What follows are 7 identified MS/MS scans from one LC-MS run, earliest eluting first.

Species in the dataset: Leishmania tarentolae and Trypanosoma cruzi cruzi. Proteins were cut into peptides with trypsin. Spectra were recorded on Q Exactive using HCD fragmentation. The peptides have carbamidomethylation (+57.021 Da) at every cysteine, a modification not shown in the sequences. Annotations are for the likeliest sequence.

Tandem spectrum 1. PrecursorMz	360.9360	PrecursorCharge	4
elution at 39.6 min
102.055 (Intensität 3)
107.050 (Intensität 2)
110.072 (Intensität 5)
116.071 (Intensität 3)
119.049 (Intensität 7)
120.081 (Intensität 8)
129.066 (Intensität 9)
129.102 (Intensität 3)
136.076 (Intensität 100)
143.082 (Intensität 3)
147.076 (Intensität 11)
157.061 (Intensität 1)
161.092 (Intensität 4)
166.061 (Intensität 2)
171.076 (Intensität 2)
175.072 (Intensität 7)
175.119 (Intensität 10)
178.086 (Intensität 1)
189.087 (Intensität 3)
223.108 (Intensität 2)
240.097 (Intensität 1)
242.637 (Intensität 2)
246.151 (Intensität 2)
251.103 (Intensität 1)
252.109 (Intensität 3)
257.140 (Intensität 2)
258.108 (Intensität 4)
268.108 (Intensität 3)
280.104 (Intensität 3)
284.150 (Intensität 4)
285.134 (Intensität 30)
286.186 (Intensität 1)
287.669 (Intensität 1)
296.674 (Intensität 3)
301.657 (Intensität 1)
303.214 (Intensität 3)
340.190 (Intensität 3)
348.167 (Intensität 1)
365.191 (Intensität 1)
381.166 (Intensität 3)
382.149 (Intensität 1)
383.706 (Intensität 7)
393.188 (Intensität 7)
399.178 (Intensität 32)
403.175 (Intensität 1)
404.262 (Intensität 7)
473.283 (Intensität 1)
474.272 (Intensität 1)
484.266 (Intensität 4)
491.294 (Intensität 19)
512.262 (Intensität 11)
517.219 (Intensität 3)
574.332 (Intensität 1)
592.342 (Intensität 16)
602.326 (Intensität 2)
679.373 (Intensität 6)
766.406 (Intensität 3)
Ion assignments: 110.072 is imm. H, 120.081 is imm. F, 136.076 is imm. Y, 147.076 is internal SS-CO, 157.061 is internal SS-H2O, 161.092 is internal ST-CO, 171.076 is internal ST-H2O, 175.072 is internal SS, 175.119 is y1, 189.087 is internal ST, 223.108 is internal YS-CO, 246.151 is y4^2+, 251.103 is internal YS, 252.109 is internal HN, 257.140 is a2, 285.134 is b2, 286.186 is y2-NH3, 287.669 is y5-H2O^2+, 296.674 is y5^2+, 303.214 is y2, 340.190 is y6^2+, 365.191 is internal HNL, 381.166 is b3-H2O, 382.149 is b3-NH3, 383.706 is y7^2+, 399.178 is b3, 404.262 is y3, 473.283 is y4-H2O, 474.272 is y4-NH3, 484.266 is a4, 491.294 is y4, 512.262 is b4, 574.332 is y5-H2O, 592.342 is y5, 679.373 is y6, 766.406 is y7
Likeliest peptide: FHNLYSSTSTKR
Match confidence: 99%
Close rivals: none
Formula: C63H97N19O20 | Explained intensity: 83%

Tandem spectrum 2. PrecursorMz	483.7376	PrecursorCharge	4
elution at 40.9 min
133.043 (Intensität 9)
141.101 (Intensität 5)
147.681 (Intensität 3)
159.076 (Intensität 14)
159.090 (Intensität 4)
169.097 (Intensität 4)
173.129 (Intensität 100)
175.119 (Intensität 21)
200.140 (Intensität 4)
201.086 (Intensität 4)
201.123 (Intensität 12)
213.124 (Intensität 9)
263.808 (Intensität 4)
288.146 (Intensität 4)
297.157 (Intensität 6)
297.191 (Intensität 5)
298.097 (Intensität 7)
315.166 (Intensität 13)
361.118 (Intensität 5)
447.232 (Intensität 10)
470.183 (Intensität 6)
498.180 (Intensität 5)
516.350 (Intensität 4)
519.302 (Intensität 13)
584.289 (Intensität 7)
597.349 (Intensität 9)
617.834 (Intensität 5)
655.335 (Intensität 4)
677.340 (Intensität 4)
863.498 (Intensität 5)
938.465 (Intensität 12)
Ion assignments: 133.043 is imm. C(cam), 141.101 is internal PA-CO, 159.090 is imm. W, 169.097 is internal PA, 173.129 is a2, 175.119 is y1, 200.140 is internal AK, 201.086 is internal AE, 201.123 is b2, 297.191 is internal PAK, 298.097 is internal CH, 361.118 is internal AEC, 447.232 is y4, 498.180 is internal AECH, 584.289 is y5, 617.834 is y11^2+, 655.335 is y6, 677.340 is y12-H2O^2+, 938.465 is y8
Likeliest peptide: TVAECHPAKPWAHTNGR
Match confidence: 90%
Close rivals: none
Formula: C83H126N28O24S | Explained intensity: 72% | From protein: Uncharacterized protein (LtaPh_3510900, A0A640KU04)

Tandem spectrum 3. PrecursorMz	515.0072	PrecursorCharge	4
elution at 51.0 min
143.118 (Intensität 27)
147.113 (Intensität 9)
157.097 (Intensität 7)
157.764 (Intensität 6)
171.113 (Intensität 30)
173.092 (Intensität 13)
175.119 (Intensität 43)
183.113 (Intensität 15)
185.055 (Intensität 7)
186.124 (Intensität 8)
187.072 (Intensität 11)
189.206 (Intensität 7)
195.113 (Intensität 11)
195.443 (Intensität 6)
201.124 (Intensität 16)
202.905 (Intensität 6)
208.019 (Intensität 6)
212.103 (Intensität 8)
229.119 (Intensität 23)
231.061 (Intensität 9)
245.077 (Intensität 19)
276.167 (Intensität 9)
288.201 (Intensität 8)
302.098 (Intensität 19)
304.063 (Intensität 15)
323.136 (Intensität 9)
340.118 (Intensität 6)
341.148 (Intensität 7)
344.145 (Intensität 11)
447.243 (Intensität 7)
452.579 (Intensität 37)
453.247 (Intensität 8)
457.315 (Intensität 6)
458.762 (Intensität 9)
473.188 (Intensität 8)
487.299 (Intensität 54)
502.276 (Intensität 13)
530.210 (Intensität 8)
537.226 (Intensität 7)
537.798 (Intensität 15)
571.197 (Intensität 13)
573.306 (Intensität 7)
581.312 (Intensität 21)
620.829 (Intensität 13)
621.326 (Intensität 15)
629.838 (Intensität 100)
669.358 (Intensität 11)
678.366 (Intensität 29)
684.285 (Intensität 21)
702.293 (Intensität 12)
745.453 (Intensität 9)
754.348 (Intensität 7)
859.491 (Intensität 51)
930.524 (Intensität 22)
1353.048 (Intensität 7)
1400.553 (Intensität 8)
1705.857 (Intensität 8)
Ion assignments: 173.092 is internal AT, 175.119 is y1, 187.072 is internal EG, 195.113 is internal PP, 201.124 is a2, 229.119 is b2, 231.061 is internal DD, 245.077 is internal DE, 302.098 is internal DEG, 344.145 is b3, 452.579 is y13^3+, 458.762 is y8^2+, 473.188 is b4, 502.276 is y9^2+, 530.210 is b5, 537.798 is y10^2+, 581.312 is y11^2+, 620.829 is y12-H2O^2+, 621.326 is y12-NH3^2+, 629.838 is y12^2+, 669.358 is y13-H2O^2+, 678.366 is y13^2+, 684.285 is b7-H2O, 702.293 is b7, 859.491 is y7
Likeliest peptide: LDDEGATPPSASGATPMKRR
Match confidence: 99%
Close rivals: none
Formula: C84H141N27O31S | Explained intensity: 60% | From protein: Uncharacterized protein (LtaPh_3535400, A0A640KU25)

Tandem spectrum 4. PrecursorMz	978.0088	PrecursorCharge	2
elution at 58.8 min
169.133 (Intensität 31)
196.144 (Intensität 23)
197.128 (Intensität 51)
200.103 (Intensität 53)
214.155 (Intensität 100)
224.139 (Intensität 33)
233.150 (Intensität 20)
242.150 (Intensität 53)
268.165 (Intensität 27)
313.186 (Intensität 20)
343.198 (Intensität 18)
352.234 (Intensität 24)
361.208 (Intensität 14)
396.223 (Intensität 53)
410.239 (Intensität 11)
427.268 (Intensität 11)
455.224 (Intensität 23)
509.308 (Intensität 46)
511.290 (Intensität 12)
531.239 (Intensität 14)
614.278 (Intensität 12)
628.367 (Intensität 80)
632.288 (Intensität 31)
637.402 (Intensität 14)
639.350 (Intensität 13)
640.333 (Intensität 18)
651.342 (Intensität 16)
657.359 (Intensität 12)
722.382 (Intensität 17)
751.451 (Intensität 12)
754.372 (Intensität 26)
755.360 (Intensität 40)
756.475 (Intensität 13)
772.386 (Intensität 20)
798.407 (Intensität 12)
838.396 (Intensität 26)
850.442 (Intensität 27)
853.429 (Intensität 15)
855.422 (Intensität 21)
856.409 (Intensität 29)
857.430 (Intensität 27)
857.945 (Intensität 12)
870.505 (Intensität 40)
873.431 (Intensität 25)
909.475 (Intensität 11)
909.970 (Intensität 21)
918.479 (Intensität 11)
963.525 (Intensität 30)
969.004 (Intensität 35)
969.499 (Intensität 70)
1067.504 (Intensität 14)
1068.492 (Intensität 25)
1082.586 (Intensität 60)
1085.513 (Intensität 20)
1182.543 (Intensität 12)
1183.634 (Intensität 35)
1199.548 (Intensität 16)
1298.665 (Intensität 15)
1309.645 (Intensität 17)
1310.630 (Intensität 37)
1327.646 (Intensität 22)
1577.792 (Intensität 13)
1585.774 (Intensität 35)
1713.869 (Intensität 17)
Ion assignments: 169.133 is internal PV-CO, 197.128 is internal PV, 200.103 is internal AQ, 214.155 is a2, 224.139 is b2-H2O, 233.150 is y2, 242.150 is b2, 268.165 is internal PVA, 313.186 is internal AQI, 343.198 is y3-H2O, 352.234 is b3-H2O, 361.208 is y3, 396.223 is internal PVAQ, 410.239 is b4-NH3, 427.268 is b4, 455.224 is internal PDNK, 509.308 is internal PVAQI, 511.290 is b5-NH3, 628.367 is y6, 639.350 is b6-H2O, 640.333 is b6-NH3, 657.359 is b6, 754.372 is b7-H2O, 755.360 is b7-NH3, 772.386 is b7, 853.429 is b16-NH3^2+, 855.422 is b8-H2O, 856.409 is b8-NH3, 857.430 is y16^2+, 870.505 is y8, 873.431 is b8, 909.475 is b17-H2O^2+, 909.970 is b17-NH3^2+, 918.479 is b17^2+, 969.004 is p-H2O^2+, 969.499 is p-NH3^2+, 1067.504 is b10-H2O, 1068.492 is b10-NH3, 1082.586 is y10, 1085.513 is b10, 1183.634 is y11, 1199.548 is b11, 1298.665 is y12, 1309.645 is b12-H2O, 1310.630 is b12-NH3, 1327.646 is b12, 1577.792 is b15-NH3, 1585.774 is y15, 1713.869 is y16
Likeliest peptide: QIKGTEDTPDNKPVAQIT
Match confidence: 99%
Close rivals: none
Formula: C83H139N23O31 | Explained intensity: 84% | From protein: Large ribosomal subunit protein uL23m (LtaPh_2509400, A0A640KI00)

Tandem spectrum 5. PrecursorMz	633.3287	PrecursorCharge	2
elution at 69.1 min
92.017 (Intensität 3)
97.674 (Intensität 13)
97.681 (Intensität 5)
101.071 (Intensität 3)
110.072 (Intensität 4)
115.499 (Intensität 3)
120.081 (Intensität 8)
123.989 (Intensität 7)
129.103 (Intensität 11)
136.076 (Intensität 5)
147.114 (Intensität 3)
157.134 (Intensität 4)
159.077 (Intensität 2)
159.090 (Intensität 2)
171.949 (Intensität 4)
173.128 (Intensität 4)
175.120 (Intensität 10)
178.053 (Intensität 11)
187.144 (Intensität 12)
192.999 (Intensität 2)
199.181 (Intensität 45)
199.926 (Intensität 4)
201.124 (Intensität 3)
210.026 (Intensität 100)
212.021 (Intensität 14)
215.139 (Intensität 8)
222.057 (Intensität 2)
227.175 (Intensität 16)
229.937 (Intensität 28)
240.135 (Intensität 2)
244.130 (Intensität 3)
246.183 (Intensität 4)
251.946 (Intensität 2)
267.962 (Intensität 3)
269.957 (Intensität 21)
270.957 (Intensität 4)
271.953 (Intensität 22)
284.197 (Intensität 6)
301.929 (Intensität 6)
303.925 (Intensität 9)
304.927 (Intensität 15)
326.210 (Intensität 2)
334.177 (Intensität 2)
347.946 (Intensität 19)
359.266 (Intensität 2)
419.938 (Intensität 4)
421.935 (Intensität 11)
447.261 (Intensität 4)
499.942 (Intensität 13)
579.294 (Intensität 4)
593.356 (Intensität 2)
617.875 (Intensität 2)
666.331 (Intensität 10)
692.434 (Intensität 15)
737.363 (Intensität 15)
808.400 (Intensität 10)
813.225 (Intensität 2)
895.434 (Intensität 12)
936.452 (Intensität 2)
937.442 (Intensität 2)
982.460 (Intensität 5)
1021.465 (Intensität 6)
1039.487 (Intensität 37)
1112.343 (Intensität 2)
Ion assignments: 175.120 is y1, 199.181 is a2, 227.175 is b2, 284.197 is b3, 579.294 is y5, 666.331 is y6, 737.363 is y7, 808.400 is y8, 895.434 is y9, 982.460 is y10, 1039.487 is y11
Likeliest peptide: LLGSSAASSSMVR
Match confidence: 99%
Close rivals: none
Formula: C51H92N16O19S | Explained intensity: 28% | From protein: Uncharacterized protein (LtaPh_2719700, A0A640KKQ5)

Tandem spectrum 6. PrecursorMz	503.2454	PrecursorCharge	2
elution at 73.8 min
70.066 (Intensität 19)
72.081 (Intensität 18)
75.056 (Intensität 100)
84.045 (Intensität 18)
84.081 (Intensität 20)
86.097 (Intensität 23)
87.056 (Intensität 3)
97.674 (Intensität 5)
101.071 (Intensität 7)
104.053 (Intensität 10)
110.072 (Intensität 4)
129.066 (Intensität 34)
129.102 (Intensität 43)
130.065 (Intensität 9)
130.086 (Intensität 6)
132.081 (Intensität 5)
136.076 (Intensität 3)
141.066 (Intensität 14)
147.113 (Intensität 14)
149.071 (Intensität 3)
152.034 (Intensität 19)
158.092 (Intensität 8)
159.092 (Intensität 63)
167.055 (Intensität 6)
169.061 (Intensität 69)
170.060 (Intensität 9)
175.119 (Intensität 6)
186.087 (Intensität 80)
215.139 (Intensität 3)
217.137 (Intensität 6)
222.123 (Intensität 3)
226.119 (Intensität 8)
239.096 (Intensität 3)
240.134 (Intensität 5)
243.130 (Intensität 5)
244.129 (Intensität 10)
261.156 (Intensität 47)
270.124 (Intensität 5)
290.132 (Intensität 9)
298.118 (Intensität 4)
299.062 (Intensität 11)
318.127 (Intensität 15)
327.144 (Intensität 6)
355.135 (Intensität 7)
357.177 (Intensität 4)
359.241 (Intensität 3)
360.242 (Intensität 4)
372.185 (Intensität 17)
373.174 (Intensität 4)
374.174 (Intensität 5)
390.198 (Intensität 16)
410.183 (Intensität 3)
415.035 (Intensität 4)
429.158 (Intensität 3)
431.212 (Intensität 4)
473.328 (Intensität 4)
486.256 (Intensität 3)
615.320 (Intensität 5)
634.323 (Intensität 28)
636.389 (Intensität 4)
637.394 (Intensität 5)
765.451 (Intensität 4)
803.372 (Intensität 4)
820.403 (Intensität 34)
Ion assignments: 84.045 is imm. E-H2O, 84.081 is imm. K-NH3, 86.097 is imm. L/I, 87.056 is imm. N, 101.071 is imm. Q, 104.053 is imm. M, 129.102 is y1-H2O, 130.086 is y1-NH3, 147.113 is y1, 158.092 is a2, 159.092 is imm. W, 169.061 is b2-NH3, 186.087 is b2, 244.129 is y2-NH3, 261.156 is y2, 290.132 is internal WM-CO, 318.127 is internal WM, 357.177 is internal LEN, 372.185 is y3-H2O, 373.174 is y3-NH3, 374.174 is internal MLE, 390.198 is y3, 431.212 is internal WML, 486.256 is y4-NH3, 634.323 is y5, 803.372 is y6-NH3, 820.403 is y6
Likeliest peptide: GQWMLENK
Match confidence: 99%
Close rivals: none
Formula: C44H68N12O13S | Explained intensity: 61% | From protein: Uncharacterized protein (LtaPh_1405600, A0A640KBY1)

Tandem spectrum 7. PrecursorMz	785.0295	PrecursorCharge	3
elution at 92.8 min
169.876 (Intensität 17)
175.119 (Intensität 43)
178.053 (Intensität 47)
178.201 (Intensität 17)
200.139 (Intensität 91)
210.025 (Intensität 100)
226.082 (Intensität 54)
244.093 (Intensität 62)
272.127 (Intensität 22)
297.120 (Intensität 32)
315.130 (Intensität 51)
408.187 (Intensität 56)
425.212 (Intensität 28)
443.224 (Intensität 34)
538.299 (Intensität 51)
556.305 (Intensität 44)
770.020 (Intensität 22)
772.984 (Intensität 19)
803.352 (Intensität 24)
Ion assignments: 175.119 is y1, 200.139 is internal AK, 226.082 is b2-H2O, 244.093 is b2, 297.120 is b3-H2O, 315.130 is b3, 425.212 is b4-H2O, 443.224 is b4, 538.299 is b5-H2O, 556.305 is b5, 803.352 is y6-NH3
Likeliest peptide: ENAKIFEGVEDTAEAEECRR
Match confidence: 90%
Close rivals: none
Formula: C96H153N29O38S | Explained intensity: 63% | From protein: Kinteoplast poly(A) polymerase complex 1 subunit (LtaPh_3228700, A0A640KPE5)